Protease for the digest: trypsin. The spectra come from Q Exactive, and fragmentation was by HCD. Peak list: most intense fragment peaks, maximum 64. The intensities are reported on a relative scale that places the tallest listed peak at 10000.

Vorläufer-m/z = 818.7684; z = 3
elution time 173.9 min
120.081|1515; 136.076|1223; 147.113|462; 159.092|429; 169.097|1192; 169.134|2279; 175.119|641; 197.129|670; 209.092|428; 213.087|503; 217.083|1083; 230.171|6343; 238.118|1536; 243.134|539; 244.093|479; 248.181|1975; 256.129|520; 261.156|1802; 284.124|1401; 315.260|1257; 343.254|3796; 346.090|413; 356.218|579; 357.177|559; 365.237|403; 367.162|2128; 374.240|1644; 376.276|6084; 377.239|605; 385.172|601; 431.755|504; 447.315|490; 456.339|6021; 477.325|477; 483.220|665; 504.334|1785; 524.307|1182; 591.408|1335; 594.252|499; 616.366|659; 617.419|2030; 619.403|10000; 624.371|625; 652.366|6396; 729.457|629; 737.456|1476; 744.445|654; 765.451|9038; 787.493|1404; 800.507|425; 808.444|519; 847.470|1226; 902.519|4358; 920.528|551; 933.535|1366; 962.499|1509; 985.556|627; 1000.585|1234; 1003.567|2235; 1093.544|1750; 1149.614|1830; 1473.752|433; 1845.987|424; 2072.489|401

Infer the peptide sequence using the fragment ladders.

The precursor at m/z 818.7684 with charge 3+ has a neutral mass of 2453.283 Da.

y ladder as read from the C-terminus, with water plus a proton (19.018) as the base:
y1 376.276: +357.258 = K(+229.16)
y2 504.334: +128.058 = Q
y3 617.419: +113.085 = L/I
y5 847.470: +230.051 = a mass that would fit D + D
y6 962.499: +115.029 = D
y7 1093.544: +131.045 = M
Subtract the last y ion from the whole peptide (MH+): 1360.75 = residues left unassigned

Starting from a proton (1.007), the b series reads from the N-terminus:
b1 377.239: +376.232 = F with the terminal +229.16
b2 524.307: +147.068 = F
b3 652.366: +128.059 = Q
b4 765.451: +113.085 = L/I
b6 933.535: +168.084 = a gap that could be A + P
b8 1149.614: +216.079 = a gap that could be D + T, or E + S

Given the precursor mass, the b ion at 1149.614 and the y ion at 1093.544 break bonds that are 212.14 apart: a gap that could be L/I + V

Together the steps give [+229.1629]-FFQL<gap 168.084><gap 216.079><gap 212.14>MD<gap 230.051>LQK[+229.1629], with each open stretch written as its mass. Each L may be isoleucine.

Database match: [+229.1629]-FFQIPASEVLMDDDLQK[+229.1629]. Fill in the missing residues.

The gap of 168.084 is PA, calculated 168.090.
The gap of 216.079 is SE, calculated 216.075.
The gap of 212.14 is VL, calculated 212.152.
The gap of 230.051 is DD, calculated 230.054.
The peptide's calculated mass is 2453.292 Da.

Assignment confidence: very strong
Explained peaks: 120.081 [immonium F], 230.171 [whole tag], 238.118 [internal-PAS-H2O], 256.129 [internal-PAS], 346.090 [internal-DDD], 357.177 [internal-DLQ], 376.276 [y1], 377.239 [b1], 385.172 [internal-PASE], 504.334 [y2], 524.307 [b2], 617.419 [y3], 624.371 [a3], 652.366 [b3], 737.456 [a4], 765.451 [b4], 847.470 [y5], 933.535 [b6], 962.499 [y6], 1093.544 [y7], 1149.614 [b8]